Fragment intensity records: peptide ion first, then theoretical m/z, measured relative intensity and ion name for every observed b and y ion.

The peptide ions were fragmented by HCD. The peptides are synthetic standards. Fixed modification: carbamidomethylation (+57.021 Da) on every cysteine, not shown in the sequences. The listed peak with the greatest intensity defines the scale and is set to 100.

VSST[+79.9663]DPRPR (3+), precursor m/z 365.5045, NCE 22
187.108/5 [b2]
263.166/100 [y4(2+)]
272.172/1 [y2]
320.680/2 [y5(2+)]
454.703/4 [y7(2+)]
498.219/34 [y8(2+)]
525.326/3 [y4]
570.181/7 [b5]

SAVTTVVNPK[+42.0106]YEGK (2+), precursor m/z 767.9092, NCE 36
147.113/3 [y1]
159.076/34 [b2]
204.134/14 [y2]
258.145/23 [b3]
333.177/9 [y3]
359.193/9 [b4]
460.240/4 [b5]
496.240/33 [y4]
666.346/10 [y5]
763.398/100 [y6]
877.441/33 [y7]
976.510/32 [y8]
1075.578/13 [y9]
1176.626/9 [y10]
1277.674/10 [y11]

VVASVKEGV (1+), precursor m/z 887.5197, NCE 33
199.144/59 [b2]
270.181/36 [b3]
304.150/3 [y3]
357.213/72 [b4]
432.245/100 [y4]
456.282/13 [b5]
531.314/16 [y5]
584.377/7 [b6]
618.346/16 [y6]
689.383/14 [y7]
713.419/49 [b7]
770.441/13 [b8]
788.451/8 [y8]

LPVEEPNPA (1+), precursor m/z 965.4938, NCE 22
187.108/11 [y2]
211.144/2 [b2]
301.151/2 [y3]
310.213/2 [b3]
398.203/76 [y4]
439.255/4 [b4]
527.246/11 [y5]
568.298/100 [b5]
656.289/12 [y6]
665.350/6 [b6]
755.357/2 [y7]
779.393/66 [b7]
852.410/7 [y8]
876.446/6 [b8]

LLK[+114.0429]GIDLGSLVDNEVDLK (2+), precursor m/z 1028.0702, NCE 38
147.113/42 [y1]
227.175/18 [b2]
260.197/54 [y2]
375.224/42 [y3]
469.313/100 [b3]
474.292/29 [y4]
526.335/32 [b4]
603.335/26 [y5]
639.419/13 [b5]
717.378/43 [y6]
832.405/55 [y7]
931.473/33 [y8]
1044.557/15 [y9]
1131.589/9 [y10]
1188.611/44 [y11]
1301.695/11 [y12]
1416.722/24 [y13]
1529.806/12 [y14]

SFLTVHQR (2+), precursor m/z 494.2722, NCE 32
175.119/36 [y1]
235.108/59 [b2]
270.156/5 [y4(2+)]
303.178/15 [y2]
320.680/14 [y5(2+)]
348.192/9 [b3]
377.222/26 [y6(2+)]
440.236/41 [y3]
449.239/5 [b4]
450.756/5 [y7(2+)]
539.305/38 [y4]
640.353/100 [y5]
753.437/70 [y6]
900.505/2 [y7]

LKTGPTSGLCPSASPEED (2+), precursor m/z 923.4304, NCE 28
134.045/3 [y1]
242.186/5 [b2]
263.087/7 [y2]
343.234/2 [b3]
392.130/3 [y3]
489.183/100 [y4]
576.215/32 [y5]
598.356/3 [b6]
635.827/1 [b13(2+)]
647.252/2 [y6]
679.343/4 [b14(2+)]
685.388/4 [b7]
727.869/2 [b15(2+)]
742.409/2 [b8]
792.390/7 [b16(2+)]
831.337/30 [y8]
855.493/13 [b9]
856.912/6 [b17(2+)]
991.367/8 [y9]
1015.524/30 [b10]
1199.609/6 [b12]
1270.646/23 [b13]
1357.678/52 [b14]
1583.773/1 [b16]
1604.674/2 [y16]